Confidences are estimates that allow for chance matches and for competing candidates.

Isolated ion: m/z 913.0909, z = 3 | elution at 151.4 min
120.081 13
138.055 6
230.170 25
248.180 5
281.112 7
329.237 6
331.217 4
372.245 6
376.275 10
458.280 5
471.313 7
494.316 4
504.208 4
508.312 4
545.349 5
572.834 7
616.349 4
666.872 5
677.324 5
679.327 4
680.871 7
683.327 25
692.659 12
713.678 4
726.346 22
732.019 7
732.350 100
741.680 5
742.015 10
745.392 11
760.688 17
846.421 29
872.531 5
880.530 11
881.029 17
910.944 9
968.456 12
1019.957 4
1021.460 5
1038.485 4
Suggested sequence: [TMT6plex]-VEAK[TMT6plex]EESEESDEDM[Oxidation]GFGLFD
Confidence: 90%
Could also be: none in contention
Modifications: a TMT 6/10/11-plex tag on the N-terminus, a TMT 6/10/11-plex tag on K4 and oxidation on M14 | Monoisotopic mass: 2736.2366 Da | Precursor mass error: +5.2 ppm | Backbone bonds with an ion: 11 of 19 | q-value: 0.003 | Measured neutral mass: 2736.251 Da
Fragment ions:
m/z 120.081: immonium F
m/z 230.170: tag ion
m/z 281.112: y2
m/z 329.237: b1
m/z 458.280: b2
m/z 508.312: b5^2
m/z 572.834: b6^2
m/z 616.349: b7^2
m/z 680.871: b8^2
m/z 745.392: b9^2
m/z 846.421: b11^2
m/z 910.944: b12^2
m/z 968.456: b13^2

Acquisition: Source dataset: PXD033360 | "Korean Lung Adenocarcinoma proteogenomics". The sample comes from Homo sapiens. Proteins were subjected to digestion with trypsin. Data were collected with HCD fragmentation on Q Exactive.